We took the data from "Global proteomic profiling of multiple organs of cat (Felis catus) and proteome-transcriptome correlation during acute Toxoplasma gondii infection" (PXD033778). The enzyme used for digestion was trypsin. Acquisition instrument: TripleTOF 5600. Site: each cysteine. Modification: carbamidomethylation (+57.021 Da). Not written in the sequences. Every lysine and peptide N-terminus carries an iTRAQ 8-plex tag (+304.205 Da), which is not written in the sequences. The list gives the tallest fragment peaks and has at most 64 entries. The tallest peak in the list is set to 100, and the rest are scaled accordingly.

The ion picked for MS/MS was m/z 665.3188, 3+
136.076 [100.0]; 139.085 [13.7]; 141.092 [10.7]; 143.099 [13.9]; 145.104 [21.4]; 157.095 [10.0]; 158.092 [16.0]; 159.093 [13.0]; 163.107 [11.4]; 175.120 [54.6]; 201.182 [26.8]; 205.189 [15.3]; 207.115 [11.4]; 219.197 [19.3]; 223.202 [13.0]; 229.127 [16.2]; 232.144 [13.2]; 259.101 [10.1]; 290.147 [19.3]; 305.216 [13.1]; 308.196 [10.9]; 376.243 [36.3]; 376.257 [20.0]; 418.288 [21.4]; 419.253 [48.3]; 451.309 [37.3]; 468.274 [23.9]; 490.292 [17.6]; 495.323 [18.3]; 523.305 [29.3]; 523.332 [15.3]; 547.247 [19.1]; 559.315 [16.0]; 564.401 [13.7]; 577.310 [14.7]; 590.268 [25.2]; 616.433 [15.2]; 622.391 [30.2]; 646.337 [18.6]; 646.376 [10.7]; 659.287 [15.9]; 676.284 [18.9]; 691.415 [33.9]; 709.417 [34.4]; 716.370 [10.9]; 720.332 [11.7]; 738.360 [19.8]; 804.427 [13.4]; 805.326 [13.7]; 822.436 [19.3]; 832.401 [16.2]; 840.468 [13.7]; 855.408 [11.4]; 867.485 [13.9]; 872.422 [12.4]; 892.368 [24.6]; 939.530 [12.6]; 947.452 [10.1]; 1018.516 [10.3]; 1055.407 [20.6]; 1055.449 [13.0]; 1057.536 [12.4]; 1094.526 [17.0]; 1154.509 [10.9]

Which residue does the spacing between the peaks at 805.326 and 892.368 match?
The interval measures 87.042 and matches serine (S), residue mass 87.032.

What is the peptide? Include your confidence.
AFVSMVYSEEGAEDR
Probability: 99%

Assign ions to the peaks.
136.076 = immonium Y; 175.120 = y1; 376.243 = b1; 709.417 = b4; 691.415 = b4-18; 622.391 = b3; 892.368 = y8; 1055.407 = y9; 290.147 = y2; 822.436 = b5-18; 547.247 = y5; 676.284 = y6; 495.323 = a2; 158.092 = y1-17; 840.468 = b5; 805.326 = y7; 305.216 = intact tag; 939.530 = b6; 1154.509 = y10

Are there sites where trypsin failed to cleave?
Zero missed sites.

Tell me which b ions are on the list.
b1, b3, b4, b5 and b6.

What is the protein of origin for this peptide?
Structural maintenance of chromosomes protein (SMC1A, A0ABI7W7H7), residues 106 to 120.

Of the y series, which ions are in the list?
y1, y2, y5, y6, y7, y8, y9 and y10.